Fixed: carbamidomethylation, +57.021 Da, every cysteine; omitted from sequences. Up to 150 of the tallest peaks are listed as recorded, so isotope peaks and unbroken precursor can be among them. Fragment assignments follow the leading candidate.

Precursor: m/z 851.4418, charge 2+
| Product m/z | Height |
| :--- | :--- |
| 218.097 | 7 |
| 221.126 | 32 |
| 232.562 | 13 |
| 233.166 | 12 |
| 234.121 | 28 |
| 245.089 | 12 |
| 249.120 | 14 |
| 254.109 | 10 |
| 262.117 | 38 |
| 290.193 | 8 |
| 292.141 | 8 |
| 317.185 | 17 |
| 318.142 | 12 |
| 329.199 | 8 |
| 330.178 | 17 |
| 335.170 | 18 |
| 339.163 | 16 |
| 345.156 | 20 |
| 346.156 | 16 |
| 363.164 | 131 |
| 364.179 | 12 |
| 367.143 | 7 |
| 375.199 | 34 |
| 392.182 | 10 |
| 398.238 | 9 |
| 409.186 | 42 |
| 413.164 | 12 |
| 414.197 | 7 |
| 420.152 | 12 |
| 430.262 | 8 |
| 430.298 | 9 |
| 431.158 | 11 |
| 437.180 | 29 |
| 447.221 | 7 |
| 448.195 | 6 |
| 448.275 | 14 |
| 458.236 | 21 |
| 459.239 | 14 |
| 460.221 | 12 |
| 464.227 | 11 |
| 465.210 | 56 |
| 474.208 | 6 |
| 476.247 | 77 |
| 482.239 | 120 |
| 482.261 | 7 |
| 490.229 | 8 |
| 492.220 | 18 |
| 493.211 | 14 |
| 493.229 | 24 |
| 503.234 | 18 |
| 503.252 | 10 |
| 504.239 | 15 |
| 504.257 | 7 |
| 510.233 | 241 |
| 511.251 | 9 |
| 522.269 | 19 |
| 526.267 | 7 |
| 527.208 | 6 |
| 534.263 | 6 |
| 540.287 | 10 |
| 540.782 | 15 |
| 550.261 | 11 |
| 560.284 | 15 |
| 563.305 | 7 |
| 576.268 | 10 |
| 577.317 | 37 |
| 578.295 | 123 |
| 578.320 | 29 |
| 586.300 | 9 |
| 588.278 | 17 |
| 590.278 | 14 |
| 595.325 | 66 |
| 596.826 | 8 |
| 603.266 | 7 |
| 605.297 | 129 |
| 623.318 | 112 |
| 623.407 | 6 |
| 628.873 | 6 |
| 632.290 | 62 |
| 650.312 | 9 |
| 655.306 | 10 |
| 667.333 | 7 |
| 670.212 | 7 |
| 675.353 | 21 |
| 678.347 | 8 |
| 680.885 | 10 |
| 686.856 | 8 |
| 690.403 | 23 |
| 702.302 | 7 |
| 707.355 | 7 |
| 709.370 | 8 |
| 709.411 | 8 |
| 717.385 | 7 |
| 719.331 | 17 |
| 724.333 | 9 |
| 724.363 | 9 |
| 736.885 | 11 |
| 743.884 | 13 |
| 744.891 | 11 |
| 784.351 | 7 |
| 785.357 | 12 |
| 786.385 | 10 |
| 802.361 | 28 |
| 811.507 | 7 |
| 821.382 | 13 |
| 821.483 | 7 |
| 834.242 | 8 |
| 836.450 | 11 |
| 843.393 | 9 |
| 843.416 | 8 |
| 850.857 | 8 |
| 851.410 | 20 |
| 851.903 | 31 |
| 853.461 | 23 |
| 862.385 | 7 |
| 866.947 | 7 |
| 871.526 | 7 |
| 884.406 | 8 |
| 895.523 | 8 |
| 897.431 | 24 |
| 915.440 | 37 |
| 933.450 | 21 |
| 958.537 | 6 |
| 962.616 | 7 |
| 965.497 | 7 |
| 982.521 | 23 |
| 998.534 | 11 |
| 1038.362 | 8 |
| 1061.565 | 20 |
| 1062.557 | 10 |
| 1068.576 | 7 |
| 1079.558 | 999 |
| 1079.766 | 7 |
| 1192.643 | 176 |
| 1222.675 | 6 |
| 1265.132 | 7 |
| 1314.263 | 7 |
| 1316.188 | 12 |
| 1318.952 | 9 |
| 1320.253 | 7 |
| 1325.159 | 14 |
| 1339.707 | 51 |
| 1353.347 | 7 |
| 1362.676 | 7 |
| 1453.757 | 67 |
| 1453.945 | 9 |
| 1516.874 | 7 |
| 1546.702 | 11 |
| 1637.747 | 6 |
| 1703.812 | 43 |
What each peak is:
- 221.126: a2
- 234.121: internal FN-28
- 249.120: b2
- 262.117: internal FN
- 335.170: a3
- 345.156: b3-18
- 363.164: b3
- 375.199: internal NFL
- 409.186: internal FNF
- 430.262: y4-18
- 448.275: y4
- 482.239: a4
- 492.220: b4-18
- 493.211: b4-17
- 493.229: internal YLES
- 503.252: internal LPEY
- 504.257: internal LPEY isotope
- 510.233: b4
- 522.269: internal FNFL
- 540.287: y9^2+
- 560.284: y5-17
- 577.317: y5
- 578.320: y5 isotope
- 595.325: a5
- 596.826: y10^2+
- 623.318: b5
- 632.290: internal PEYLE
- 690.403: y6
- 853.461: y7
- 1079.558: y9
- 1192.643: y10
- 1339.707: y11
- 1453.757: y12
ID: TFNFLPEYLESTLK
Confidence in the match: 99%
Modifications: none; Formula: C81H120N16O24; Theoretical neutral mass: 1700.8661 Da; Mass error: +1.7 ppm; Intensity explained: 60%; Backbone bonds with an ion: 8 of 13; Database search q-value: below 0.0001

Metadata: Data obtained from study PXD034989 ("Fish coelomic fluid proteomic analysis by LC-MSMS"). Whole fluids stacked on NuPAGE gel and in-gel trypsin digested; HPLC fractions digested in solution. nanoLC on Aurora C18 column with 120 min (fluids) or 40 min (fractions) gradient, timsTOF Pro PASEF DDA. Digestion protease: trypsin. The instrument used was timsTOF Pro.